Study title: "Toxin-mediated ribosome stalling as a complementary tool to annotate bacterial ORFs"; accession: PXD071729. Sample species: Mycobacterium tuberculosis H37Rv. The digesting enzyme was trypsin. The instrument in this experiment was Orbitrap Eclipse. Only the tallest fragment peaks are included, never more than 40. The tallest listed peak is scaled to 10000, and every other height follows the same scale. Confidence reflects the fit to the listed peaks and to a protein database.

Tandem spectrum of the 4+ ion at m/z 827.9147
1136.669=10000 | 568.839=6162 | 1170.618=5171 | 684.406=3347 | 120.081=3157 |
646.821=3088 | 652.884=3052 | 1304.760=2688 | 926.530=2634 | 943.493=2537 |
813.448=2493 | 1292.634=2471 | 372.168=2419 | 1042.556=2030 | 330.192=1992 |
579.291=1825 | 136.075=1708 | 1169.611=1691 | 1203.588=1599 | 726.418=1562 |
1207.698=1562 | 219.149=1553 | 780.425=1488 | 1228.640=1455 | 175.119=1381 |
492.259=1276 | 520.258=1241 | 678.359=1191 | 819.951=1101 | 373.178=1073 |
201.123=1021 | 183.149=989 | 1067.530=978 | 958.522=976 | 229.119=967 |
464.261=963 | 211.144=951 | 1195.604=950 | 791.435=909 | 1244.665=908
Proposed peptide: VFPVLNLAVGGSGGGDPATGSYPQEM[+15.9949]LVDW[+3.9949]VR - 40%
Assignments: 175.119 [y1+]; 464.261 [y3+]; 579.291 [y4+]; 678.359 [y5+]; 791.435 [y6+]; 1067.530 [y8+]; 1292.634 [y10+]; 646.821 [y10++]; 1228.640 [y10-CH4SO+]; 219.149 [a2+]; 120.081 [immonium F]; 136.075 [immonium Y]